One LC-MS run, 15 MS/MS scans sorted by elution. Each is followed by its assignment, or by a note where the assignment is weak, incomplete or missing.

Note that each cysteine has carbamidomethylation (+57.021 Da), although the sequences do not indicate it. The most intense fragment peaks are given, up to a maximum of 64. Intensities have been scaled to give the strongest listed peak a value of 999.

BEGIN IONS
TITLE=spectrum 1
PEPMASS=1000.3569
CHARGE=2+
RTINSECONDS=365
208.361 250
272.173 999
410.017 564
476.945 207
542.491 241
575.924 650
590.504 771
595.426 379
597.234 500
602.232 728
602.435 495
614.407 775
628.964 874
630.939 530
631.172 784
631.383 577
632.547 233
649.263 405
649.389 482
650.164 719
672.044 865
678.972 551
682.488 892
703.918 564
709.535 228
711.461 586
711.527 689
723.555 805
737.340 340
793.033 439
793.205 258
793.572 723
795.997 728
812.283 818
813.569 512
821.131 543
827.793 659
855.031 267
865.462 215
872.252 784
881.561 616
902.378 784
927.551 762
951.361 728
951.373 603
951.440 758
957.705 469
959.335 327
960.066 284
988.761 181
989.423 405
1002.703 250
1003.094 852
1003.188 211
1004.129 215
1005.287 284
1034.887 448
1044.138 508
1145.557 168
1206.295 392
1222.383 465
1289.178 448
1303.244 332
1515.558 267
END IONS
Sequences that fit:
#1 KRS[+79.9663]EDES[+79.9663]ETEDEEEK | unlikely
#2 KRSEDES[+79.9663]ET[+79.9663]EDEEEK | unlikely
#3 KRS[+79.9663]EDESET[+79.9663]EDEEEK | unlikely
Positional isomers that this scan does not fully resolve.
Precursor neutral mass: 1998.699 Da
Interpreted peaks for the first candidate: {"y5": 649.263, "b9": 1222.383, "p-H3PO4(2+)": 951.373}

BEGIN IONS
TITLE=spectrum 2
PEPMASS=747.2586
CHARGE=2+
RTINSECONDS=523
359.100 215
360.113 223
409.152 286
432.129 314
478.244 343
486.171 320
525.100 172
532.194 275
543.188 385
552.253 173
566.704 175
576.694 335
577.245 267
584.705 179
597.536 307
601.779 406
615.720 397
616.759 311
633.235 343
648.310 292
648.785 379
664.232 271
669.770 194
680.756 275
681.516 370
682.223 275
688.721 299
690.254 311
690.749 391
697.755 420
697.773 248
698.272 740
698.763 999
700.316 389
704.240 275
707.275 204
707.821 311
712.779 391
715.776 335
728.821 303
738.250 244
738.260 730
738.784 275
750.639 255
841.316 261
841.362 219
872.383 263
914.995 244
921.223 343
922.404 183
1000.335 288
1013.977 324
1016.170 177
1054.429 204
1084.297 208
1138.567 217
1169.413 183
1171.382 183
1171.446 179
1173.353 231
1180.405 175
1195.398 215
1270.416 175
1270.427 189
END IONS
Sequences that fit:
#1 S[+79.9663]HDSDDSDYASSK | unlikely
#2 SHDS[+79.9663]DDSDYASSK | unlikely
Positional isomers that this scan does not fully resolve.
Precursor neutral mass: 1492.503 Da
Interpreted peaks for the first candidate: {"b10": 1173.353, "y11-H2O": 1171.446, "b4-H3PO4": 409.152, "b8-H2O": 921.223, "b9-H2O": 1084.297, "p-H3PO4(2+)": 698.272, "p-H2O(2+)": 738.250}

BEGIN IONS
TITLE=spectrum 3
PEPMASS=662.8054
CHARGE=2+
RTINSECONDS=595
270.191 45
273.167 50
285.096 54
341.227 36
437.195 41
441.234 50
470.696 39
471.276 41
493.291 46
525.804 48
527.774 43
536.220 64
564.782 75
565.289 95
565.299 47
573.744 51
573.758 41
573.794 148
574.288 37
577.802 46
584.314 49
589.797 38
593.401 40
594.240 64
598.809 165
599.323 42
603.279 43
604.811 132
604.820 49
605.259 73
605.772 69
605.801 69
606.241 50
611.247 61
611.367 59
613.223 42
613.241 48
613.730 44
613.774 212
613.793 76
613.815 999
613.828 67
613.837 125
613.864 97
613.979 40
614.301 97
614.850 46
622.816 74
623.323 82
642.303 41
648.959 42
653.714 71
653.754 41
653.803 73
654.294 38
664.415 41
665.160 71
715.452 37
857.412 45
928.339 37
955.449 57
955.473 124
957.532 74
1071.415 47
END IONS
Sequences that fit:
#1 IRAENGTGSS[+79.9663]PR | likely
#2 IRAENGTGS[+79.9663]SPR | unlikely
#3 IRAENGT[+79.9663]GSSPR | unlikely
Positional isomers that this scan does not fully resolve.
Precursor neutral mass: 1323.596 Da
Interpreted peaks for the first candidate: {"b2": 270.191, "b3": 341.227, "b5": 584.314, "b6-H2O": 623.323, "b10-H3PO4": 955.449, "p-H3PO4(2+)": 613.815, "p-H2O(2+)": 653.803, "p-NH3(2+)": 654.294}

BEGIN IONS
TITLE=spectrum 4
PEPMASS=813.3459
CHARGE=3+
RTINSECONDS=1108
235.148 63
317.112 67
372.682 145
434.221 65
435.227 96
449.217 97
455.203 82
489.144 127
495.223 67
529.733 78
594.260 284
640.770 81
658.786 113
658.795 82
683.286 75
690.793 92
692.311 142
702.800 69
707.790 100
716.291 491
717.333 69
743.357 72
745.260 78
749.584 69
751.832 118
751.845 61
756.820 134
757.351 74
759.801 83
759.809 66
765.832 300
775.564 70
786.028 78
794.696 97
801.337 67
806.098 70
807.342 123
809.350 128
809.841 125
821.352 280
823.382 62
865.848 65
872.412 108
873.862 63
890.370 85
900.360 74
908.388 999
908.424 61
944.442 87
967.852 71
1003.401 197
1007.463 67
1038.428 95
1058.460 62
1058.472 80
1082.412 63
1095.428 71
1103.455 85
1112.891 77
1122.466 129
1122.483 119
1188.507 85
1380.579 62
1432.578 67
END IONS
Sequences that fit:
#1 KVEEEQEADEEDVSEEEAESK | confident
Mods: none; Monoisotopic mass: 2437.0140 Da; Mass error: +0.8 ppm; Bonds covered: 11 of 20; Precursor neutral mass: 2437.016 Da
Interpreted peaks: {"y4": 434.221, "y6": 692.311, "y7": 821.352, "y8": 908.388, "y9": 1007.463, "y10": 1122.483, "y12": 1380.579, "y12(2+)": 690.793, "b6": 743.357, "b7": 872.412, "b9": 1058.460, "b9(2+)": 529.733, "b10(2+)": 594.260, "b11(2+)": 658.786, "b12(2+)": 716.291, "b13(2+)": 765.832, "b14(2+)": 809.350, "b15(2+)": 873.862, "b18(2+)": 1038.428, "y8-H2O": 890.370, "y9-H2O(2+)": 495.223, "b12-NH3(2+)": 707.790, "b13-H2O(2+)": 756.820, "p-H2O(3+)": 807.342}

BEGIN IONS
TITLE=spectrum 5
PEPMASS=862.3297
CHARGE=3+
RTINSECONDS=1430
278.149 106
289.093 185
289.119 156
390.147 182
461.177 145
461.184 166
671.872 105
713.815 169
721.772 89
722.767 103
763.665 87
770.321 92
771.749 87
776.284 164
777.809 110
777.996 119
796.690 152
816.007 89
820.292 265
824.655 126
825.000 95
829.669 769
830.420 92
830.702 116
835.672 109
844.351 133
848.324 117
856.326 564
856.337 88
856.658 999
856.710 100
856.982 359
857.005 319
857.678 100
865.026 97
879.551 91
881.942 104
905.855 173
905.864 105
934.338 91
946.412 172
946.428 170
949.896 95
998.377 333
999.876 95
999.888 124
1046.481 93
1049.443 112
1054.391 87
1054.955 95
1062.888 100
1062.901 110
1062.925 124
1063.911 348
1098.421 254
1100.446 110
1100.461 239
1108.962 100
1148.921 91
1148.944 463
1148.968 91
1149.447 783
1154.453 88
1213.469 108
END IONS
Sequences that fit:
#1 CQTAEADS[+79.9663]ESDHEVPEPESEMK | possible
#2 CQTAEADSES[+79.9663]DHEVPEPESEMK | possible
Positional isomers that this scan does not fully resolve.
Precursor neutral mass: 2583.967 Da
Interpreted peaks for the first candidate: {"y2": 278.149, "y8": 946.412, "y12(2+)": 713.815, "y17(2+)": 998.377, "y18(2+)": 1062.901, "y19(2+)": 1098.421, "y20(2+)": 1148.944, "b2": 289.093, "b3": 390.147, "b4": 461.184, "b7": 776.284, "b14(2+)": 820.292, "y18-NH3(2+)": 1054.391, "y19-H3PO4(2+)": 1049.443, "b13-H3PO4(2+)": 721.772, "p-H3PO4(3+)": 829.669, "p-H2O(3+)": 856.326, "p-NH3(3+)": 856.658, "y20(2+)+i": 1149.447}

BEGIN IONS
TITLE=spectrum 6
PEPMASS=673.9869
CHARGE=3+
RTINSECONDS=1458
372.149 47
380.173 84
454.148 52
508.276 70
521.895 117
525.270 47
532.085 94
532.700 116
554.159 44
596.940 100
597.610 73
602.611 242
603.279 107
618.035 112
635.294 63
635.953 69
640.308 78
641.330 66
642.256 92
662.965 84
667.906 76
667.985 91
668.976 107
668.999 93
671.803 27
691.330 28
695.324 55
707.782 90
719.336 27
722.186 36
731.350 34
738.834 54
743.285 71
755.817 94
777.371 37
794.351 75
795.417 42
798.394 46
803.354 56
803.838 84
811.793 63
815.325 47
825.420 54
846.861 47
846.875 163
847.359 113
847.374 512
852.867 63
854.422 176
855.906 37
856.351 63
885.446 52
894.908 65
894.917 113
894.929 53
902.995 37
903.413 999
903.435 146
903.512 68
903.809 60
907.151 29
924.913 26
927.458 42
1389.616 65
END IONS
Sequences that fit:
#1 TLLSESSSQSSKS[+79.9663]PSLSSK | possible
#2 TLLSESSSQSSKSPS[+79.9663]LSSK | unlikely
#3 TLLSESSSQSSKSPSLS[+79.9663]SK | unlikely
#4 TLLSESSSQSSKSPSLSS[+79.9663]K | unlikely
Positional isomers that this scan does not fully resolve.
Precursor neutral mass: 2018.939 Da
Interpreted peaks for the first candidate: {"y13": 1389.616, "y13(2+)": 695.324, "y14(2+)": 738.834, "y15(2+)": 803.354, "y16(2+)": 846.875, "y17(2+)": 903.413, "y17(3+)": 602.611, "y18(3+)": 640.308, "y15-H2O(2+)": 794.351, "y17-H3PO4(2+)": 854.422, "y17-NH3(2+)": 894.908, "p-H3PO4(3+)": 641.330, "p-H2O(3+)": 667.985}

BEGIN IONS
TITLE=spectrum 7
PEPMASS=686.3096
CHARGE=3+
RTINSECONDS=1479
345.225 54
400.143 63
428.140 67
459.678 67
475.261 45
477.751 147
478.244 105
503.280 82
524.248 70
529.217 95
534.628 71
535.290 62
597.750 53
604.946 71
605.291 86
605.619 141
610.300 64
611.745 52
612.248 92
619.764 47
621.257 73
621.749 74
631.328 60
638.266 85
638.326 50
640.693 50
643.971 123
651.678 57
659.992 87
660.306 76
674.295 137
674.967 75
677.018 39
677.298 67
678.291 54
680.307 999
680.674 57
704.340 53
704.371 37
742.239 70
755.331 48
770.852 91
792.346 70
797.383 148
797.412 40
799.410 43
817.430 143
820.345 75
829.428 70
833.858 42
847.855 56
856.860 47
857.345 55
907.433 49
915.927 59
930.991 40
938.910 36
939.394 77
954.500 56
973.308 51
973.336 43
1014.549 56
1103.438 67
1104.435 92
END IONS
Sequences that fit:
#1 EDGSKY[+79.9663]ETIHLTEEPTK | probable
Mods: phosphorylation on Y6; Monoisotopic mass: 2055.9038 Da; Mass error: +1.5 ppm; Bonds covered: 6 of 16; Precursor neutral mass: 2055.907 Da
Interpreted peaks: {"y6": 704.340, "y7": 817.430, "y8": 954.500, "y8(2+)": 477.751, "y12(2+)": 770.852, "b9": 1103.438, "b11(2+)": 677.298, "b13(2+)": 792.346, "b14(2+)": 856.860, "y7-H2O": 799.410, "b6-H2O": 742.239, "b8-NH3": 973.308, "b10-H2O(2+)": 611.745, "b10-NH3(2+)": 612.248, "b14-H2O(2+)": 847.855, "p-H2O(3+)": 680.307, "b9+i": 1104.435}

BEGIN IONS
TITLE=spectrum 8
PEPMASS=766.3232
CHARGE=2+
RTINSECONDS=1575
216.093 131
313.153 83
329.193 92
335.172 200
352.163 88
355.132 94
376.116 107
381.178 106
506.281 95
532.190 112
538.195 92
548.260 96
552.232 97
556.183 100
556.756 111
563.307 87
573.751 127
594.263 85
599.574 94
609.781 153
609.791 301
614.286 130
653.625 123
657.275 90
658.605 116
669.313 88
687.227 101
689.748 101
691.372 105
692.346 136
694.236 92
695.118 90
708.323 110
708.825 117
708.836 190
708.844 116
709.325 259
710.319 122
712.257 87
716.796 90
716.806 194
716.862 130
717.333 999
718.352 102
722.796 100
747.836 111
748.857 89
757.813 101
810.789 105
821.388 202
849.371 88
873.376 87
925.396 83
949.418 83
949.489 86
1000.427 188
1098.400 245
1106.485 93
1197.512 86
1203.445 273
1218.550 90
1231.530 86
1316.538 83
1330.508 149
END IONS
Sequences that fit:
#1 SQLS[+79.9663]SEEEGAVMGK | possible
#2 SQLSS[+79.9663]EEEGAVMGK | possible
Positional isomers that this scan does not fully resolve.
Precursor neutral mass: 1530.632 Da
Interpreted peaks for the first candidate: {"y3": 335.172, "y9": 949.418, "y11": 1203.445, "y12": 1316.538, "y13(2+)": 722.796, "b2": 216.093, "b6": 712.257, "b10": 1098.400, "y12-H3PO4": 1218.550, "y12-H3PO4(2+)": 609.791, "b6-H3PO4": 614.286, "b6-H2O": 694.236, "b10-H3PO4": 1000.427, "p-H3PO4(2+)": 717.333, "p-NH3(2+)": 757.813}

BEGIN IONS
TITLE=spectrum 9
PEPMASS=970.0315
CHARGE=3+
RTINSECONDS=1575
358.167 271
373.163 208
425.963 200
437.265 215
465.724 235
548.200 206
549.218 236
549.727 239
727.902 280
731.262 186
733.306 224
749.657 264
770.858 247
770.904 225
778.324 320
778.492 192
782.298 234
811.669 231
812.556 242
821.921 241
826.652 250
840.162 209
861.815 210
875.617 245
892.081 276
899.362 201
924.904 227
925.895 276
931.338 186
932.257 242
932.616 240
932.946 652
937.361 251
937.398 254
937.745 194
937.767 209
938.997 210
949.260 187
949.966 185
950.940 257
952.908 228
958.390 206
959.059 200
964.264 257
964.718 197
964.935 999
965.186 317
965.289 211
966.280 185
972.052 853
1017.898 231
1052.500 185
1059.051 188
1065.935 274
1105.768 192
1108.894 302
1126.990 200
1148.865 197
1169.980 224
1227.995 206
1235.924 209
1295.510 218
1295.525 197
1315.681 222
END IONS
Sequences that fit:
#1 CTLPEHES[+79.9663]PSQDISDACEAES[+79.9663]TER | unlikely
#2 CTLPEHES[+79.9663]PSQDIS[+79.9663]DACEAESTER | unlikely
#3 CTLPEHESPSQDIS[+79.9663]DACEAES[+79.9663]TER | unlikely
#4 CT[+79.9663]LPEHES[+79.9663]PSQDISDACEAESTER | unlikely
Positional isomers that this scan does not fully resolve.
Precursor neutral mass: 2907.073 Da
Interpreted peaks for the first candidate: {"b12(2+)": 731.262, "p-H3PO4(3+)": 937.361}

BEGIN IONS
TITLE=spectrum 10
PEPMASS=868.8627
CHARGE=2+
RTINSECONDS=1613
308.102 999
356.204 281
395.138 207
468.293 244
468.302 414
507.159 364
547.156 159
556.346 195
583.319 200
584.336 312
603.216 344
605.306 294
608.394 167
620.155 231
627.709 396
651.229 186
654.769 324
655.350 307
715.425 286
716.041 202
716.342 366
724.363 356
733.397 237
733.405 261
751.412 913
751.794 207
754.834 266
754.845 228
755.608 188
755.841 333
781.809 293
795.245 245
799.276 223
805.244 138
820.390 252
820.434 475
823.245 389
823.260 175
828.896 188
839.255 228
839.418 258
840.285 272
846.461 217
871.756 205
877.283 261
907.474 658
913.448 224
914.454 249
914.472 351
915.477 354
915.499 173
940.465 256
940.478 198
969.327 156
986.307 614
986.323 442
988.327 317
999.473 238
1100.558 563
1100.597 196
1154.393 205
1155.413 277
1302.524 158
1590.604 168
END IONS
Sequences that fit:
#1 FCSY[+79.9663]GQYPADLAHK | confident
Mods: phosphorylation on Y4; Monoisotopic mass: 1735.7066 Da; Mass error: +2.5 ppm; Bonds covered: 7 of 13; Precursor neutral mass: 1735.711 Da
Interpreted peaks: {"y4": 468.293, "y5": 583.319, "y7": 751.412, "y8": 914.472, "b2": 308.102, "b3": 395.138, "b6": 823.245, "b7": 986.307, "b9": 1154.393, "b13": 1590.604, "y7-H2O": 733.397, "b4-H2O": 620.155, "b6-H2O": 805.244, "int(PADLAH)": 605.306, "y8+i": 915.477}

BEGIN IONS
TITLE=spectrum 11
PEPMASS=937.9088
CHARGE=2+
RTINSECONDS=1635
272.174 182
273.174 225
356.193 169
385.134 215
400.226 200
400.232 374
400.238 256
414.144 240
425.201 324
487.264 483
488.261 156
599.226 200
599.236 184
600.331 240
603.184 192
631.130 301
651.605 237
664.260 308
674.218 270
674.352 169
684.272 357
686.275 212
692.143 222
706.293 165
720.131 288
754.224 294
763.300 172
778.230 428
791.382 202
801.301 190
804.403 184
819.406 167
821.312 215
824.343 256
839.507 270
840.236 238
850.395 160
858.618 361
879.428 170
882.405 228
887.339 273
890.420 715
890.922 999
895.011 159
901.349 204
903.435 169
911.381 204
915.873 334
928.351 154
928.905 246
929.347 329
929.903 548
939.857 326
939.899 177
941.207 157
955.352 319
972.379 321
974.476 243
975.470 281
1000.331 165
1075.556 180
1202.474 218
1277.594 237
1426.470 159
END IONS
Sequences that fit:
#1 LNAGY[+79.9663]SNTATEWSQPR | probable
#2 LNAGYS[+79.9663]NTATEWSQPR | unlikely
Positional isomers that this scan does not fully resolve.
Mods: phosphorylation on Y5; Monoisotopic mass: 1873.7996 Da; Mass error: +1.8 ppm; Bonds covered: 9 of 15; Precursor neutral mass: 1873.803 Da
Interpreted peaks for the first candidate: {"y2": 272.174, "y3": 400.232, "y4": 487.264, "y7": 903.435, "y8": 974.476, "y14(2+)": 824.343, "b4": 356.193, "b5": 599.226, "b8": 901.349, "b9": 972.379, "b11": 1202.474, "b9-NH3": 955.352, "p-H2O(2+)": 928.905}

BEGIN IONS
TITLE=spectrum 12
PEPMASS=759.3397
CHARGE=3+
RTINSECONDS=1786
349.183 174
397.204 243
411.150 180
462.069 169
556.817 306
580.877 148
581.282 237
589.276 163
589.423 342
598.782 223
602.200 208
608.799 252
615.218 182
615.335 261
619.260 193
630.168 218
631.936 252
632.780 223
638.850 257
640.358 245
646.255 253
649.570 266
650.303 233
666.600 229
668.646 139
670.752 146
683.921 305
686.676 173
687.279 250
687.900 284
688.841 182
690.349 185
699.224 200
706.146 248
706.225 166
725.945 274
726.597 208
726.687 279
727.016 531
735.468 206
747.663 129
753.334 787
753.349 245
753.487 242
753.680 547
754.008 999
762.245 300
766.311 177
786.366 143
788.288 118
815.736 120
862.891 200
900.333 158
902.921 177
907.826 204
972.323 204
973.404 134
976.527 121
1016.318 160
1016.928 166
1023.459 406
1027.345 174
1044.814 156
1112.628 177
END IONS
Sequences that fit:
#1 ETSEGKTS[+79.9663]PS[+79.9663]PIRIEEEVK | unlikely
#2 ETS[+79.9663]EGKTSPS[+79.9663]PIRIEEEVK | unlikely
#3 ETSEGKT[+79.9663]SPS[+79.9663]PIRIEEEVK | unlikely
Positional isomers that this scan does not fully resolve.
Precursor neutral mass: 2274.997 Da
Interpreted peaks for the first candidate: {"y9": 1112.628, "y9(2+)": 556.817, "y11(2+)": 688.841, "y17(2+)": 1023.459, "b8": 900.333, "p-H2O(3+)": 753.334}

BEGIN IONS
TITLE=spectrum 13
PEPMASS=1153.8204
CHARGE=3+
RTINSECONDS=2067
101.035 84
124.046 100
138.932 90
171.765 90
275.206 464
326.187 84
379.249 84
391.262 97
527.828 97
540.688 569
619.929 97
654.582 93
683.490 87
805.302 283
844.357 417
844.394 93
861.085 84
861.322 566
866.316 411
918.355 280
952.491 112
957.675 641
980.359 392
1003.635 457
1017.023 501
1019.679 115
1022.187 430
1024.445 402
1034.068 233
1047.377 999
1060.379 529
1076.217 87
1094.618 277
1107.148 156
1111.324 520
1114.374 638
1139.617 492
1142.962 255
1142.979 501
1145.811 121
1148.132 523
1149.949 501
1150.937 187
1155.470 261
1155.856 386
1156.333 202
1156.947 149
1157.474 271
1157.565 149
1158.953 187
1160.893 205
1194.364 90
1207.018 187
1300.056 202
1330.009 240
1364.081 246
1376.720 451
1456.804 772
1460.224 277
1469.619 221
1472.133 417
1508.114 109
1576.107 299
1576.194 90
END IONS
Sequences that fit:
#1 DGDTQTDAGGEPDSLGQQPTDTPY[+79.9663]EWDLDKK | possible
Precursor neutral mass: 3458.439 Da
Interpreted peaks: {"y2": 275.206, "y13(2+)": 844.357, "y20(2+)": 1207.018, "y22(2+)": 1300.056, "y24(2+)": 1364.081, "y26(2+)": 1472.133, "b9": 861.322, "b10": 918.355, "b11": 1047.377, "p-NH3(3+)": 1148.132}

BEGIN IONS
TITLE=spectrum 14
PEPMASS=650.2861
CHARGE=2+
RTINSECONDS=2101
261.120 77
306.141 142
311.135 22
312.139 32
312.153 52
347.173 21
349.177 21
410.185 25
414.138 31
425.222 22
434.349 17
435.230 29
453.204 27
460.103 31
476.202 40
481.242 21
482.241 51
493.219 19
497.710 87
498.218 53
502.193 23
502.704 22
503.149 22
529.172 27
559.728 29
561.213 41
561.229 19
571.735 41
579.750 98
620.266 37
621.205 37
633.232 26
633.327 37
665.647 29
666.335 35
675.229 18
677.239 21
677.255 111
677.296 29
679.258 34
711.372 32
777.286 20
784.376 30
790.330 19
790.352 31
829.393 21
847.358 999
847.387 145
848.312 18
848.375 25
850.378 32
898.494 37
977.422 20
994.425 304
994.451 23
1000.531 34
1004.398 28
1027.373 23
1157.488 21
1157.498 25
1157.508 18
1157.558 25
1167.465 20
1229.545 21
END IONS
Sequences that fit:
#1 AAYFGIY[+79.9663]DTAK | confident
Mods: phosphorylation on Y7; Monoisotopic mass: 1298.5584 Da; Mass error: -0.6 ppm; Bonds covered: 5 of 10; Precursor neutral mass: 1298.558 Da
Interpreted peaks: {"y5": 677.255, "y6": 790.330, "y7": 847.358, "y8": 994.425, "y8(2+)": 497.710, "y9": 1157.488, "b3": 306.141, "int(GIY[+79.9663])": 414.138, "int(YFGI)": 481.242, "int(GIY[+79.9663]D)": 529.172, "int(FGIY[+79.9663])": 561.213}

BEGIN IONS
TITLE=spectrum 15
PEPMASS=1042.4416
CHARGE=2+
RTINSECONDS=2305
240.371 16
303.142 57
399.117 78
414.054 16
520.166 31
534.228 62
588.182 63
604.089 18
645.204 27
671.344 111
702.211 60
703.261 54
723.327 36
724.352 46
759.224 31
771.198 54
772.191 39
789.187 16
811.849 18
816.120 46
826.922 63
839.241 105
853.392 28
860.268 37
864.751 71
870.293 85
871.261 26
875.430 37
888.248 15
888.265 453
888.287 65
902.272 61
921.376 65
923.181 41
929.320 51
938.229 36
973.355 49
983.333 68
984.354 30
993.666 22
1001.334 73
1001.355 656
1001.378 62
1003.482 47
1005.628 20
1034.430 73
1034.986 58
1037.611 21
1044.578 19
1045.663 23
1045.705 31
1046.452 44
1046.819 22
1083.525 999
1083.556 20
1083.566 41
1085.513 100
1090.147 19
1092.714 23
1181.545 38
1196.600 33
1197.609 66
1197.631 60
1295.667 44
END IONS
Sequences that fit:
#1 EGDDY[+79.9663]EVIPNSNFYVSR | probable
Mods: phosphorylation on Y5; Monoisotopic mass: 2082.8572 Da; Mass error: +5.5 ppm; Bonds covered: 4 of 16; Precursor neutral mass: 2082.869 Da
Interpreted peaks: {"y5": 671.344, "y9": 1083.525, "y10": 1196.600, "y11": 1295.667, "b6": 789.187, "b7": 888.265, "b8": 1001.355, "b4-H2O": 399.117, "b6-H2O": 771.198, "b8-H2O": 983.333, "a7": 860.268, "a8": 973.355}

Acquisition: The sample was taken from Homo sapiens. Lysate digested with EasyPep Mini kit; phosphopeptides enriched with High-Select TiO2 kit; LC-MS/MS. Sample conditions: strain: HEK293T; material: cell lysate; extract: TiO2 phosphopeptide enrichment. Protein digestion was performed with trypsin.